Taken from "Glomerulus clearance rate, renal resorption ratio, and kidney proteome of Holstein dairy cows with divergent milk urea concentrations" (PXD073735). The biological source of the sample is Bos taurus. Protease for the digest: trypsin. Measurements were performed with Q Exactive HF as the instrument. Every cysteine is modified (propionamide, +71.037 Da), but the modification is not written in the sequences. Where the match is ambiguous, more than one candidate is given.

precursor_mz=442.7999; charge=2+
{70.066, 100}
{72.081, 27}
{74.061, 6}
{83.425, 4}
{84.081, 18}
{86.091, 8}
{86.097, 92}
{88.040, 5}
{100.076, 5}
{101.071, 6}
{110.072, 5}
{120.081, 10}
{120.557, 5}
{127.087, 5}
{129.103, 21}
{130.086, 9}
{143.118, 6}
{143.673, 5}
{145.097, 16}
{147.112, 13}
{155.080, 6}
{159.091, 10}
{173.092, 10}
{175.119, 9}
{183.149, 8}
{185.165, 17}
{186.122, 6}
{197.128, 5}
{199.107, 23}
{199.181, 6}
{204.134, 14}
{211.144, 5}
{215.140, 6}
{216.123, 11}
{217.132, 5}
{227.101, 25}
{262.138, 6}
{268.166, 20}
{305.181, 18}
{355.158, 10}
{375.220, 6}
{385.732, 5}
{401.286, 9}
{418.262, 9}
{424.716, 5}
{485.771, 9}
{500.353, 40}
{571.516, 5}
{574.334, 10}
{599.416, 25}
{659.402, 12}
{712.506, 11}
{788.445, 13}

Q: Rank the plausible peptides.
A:
1. ATLVVLLR [0.98]

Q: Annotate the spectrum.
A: 86.097 is L/I immonium, 500.353 is y4, 72.081 is V immonium, 599.416 is y5, 268.166 is b3-H2O, 145.097 is a2, 712.506 is y6, 173.092 is b2, 175.119 is y1, 401.286 is y3, 155.080 is b2-H2O, 74.061 is T immonium